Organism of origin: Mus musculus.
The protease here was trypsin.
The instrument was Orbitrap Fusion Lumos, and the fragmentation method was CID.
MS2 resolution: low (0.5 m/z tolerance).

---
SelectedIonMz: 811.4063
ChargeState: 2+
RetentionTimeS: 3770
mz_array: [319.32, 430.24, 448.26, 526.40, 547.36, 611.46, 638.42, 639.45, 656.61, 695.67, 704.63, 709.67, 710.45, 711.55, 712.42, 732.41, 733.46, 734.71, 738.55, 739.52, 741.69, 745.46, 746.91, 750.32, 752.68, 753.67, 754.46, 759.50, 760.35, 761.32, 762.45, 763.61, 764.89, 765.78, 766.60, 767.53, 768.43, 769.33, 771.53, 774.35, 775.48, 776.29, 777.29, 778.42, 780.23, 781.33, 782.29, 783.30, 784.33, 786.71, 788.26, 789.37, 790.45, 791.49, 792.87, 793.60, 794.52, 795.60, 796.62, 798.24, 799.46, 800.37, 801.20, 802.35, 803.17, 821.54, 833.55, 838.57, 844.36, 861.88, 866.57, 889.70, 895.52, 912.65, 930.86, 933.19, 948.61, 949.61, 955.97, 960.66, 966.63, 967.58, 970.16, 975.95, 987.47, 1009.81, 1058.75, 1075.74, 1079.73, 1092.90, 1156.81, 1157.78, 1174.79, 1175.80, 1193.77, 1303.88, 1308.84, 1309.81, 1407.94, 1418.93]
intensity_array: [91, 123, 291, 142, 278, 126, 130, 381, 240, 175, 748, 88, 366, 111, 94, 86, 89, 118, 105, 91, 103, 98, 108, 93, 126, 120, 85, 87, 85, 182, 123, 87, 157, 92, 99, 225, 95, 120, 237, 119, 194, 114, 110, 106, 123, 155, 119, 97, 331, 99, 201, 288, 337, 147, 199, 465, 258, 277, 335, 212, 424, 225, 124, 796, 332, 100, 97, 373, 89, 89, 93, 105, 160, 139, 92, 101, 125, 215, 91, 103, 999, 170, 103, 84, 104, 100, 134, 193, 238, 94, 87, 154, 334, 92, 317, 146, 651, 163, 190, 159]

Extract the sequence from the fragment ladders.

At charge 2+, a precursor m/z of 811.4063 gives a neutral mass of 1620.798 Da.

y fragments, read from the C-terminus, starting with one water and one proton (19.018):
y? 319.32: +300.30 = tentatively H + Y, or N + W, order unknown
y? 448.26: +128.94 = E
y? 547.36: +99.10 = V
y? 710.45: +163.09 = Y
y? 838.57: +128.12 = K/Q
y? 966.63: +128.06 = K/Q
y? 1079.73: +113.10 = L/I
y? 1193.77: +114.04 = N
y? 1308.84: +115.07 = D
y? 1407.94: +99.10 = V
Step from the last y ion to MH+: 213.87 = tentatively D + V, or L/I + T, order unknown

b series, read from the N-terminus, beginning at a proton (1.007):
b? 656.61: +655.60 = a stretch that the mass alone does not identify
b? 784.33: +127.72 = K/Q
b? 912.65: +128.32 = K/Q
b? 1075.74: +163.09 = Y
b? 1174.79: +99.05 = V
b? 1303.88: +129.09 = E
b? 1418.93: +115.05 = D
Step from the last b ion to MH+ less water: 184.86 = tentatively A + N, or G + K/Q, order unknown

Reading, N- to C-terminus: [gap 213.87]VDNL(K/Q)(K/Q)YVED[gap 184.86] (unresolved stretches are given as masses). L is written for L/I.

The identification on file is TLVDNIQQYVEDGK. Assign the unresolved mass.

213.87: TL, 214.132 by calculation
184.86: GK, 185.116 by calculation
Calculated mass 1620.800 Da; observed 1620.798 Da.

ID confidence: confident, 99%
Explained peaks: 319.32: y(3), 448.26: y(4), 526.40: b(5)-NH3, 547.36: y(5), 638.42: b(6)-H2O, 639.45: b(6)-NH3, 656.61: b(6), 704.63: y(12)++, 710.45: y(6), 711.55: y(6) 13C, 766.60: b(7)-H2O, 767.53: b(7)-NH3, 768.43: b(7)-NH3 13C, 784.33: b(7), 802.35: prec-H2O++, 838.57: y(7), 895.52: b(8)-NH3, 912.65: b(8), 966.63: y(8), 967.58: y(8) 13C, 1058.75: b(9)-NH3, 1075.74: b(9), 1079.73: y(9), 1156.81: b(10)-H2O, 1157.78: b(10)-NH3, 1174.79: b(10), 1175.80: b(10) 13C, 1193.77: y(10), 1303.88: b(11), 1308.84: y(11), 1309.81: y(11) 13C, 1407.94: y(12), 1418.93: b(12)